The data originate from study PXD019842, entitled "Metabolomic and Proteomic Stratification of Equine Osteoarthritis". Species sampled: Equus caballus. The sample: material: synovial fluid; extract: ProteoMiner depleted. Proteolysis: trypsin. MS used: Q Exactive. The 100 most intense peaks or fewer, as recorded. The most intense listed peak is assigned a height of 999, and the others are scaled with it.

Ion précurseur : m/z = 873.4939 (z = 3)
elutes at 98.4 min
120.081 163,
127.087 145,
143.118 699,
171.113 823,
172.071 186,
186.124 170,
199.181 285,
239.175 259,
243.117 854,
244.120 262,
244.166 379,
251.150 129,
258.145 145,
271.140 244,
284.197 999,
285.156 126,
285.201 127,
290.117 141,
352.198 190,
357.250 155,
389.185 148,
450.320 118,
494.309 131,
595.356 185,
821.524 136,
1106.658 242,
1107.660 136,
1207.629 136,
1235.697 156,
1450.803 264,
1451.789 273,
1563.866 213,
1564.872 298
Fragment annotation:
- 244.166: y2 +PK
- 357.250: y3 +L
- 494.309: y4 +H
- 595.356: y5 +T
- 821.524: y7 +IL
- 1106.658: y10 +GID
- 1235.697: y11 +E
- 1450.803: y13 +SQ
- 1563.866: y14 +L
- 171.113: b2 +GL
- 284.197: b3 +L
- 143.118: a2
- 172.071: int. GN
- 251.150: int. HL
- 258.145: int. SAV
- 271.140: int. GNV
- 285.156: int. IGN
- 290.117: int. MSA
- 352.198: int. LTH
- 389.185: int. VMSA
- 285.201: b3 iso1
- 1107.660: y10 iso1
- 1564.872: y14 iso1
Hits:
1. GLLIGNVMSAVLSQEGIDILTHLPK (confidence 0.90)
PTMs: none; Formula: C117H200N30O35S; Calculated mass: 2617.4513 Da; Precursor error: +3.3 ppm; Cleavages seen: 11 of 24; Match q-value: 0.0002; Protein: Complement C5 (C5, A0A9L0RMF3); Residues: 981-1005; Organism: Equus caballus; Observed mass: 2617.460 Da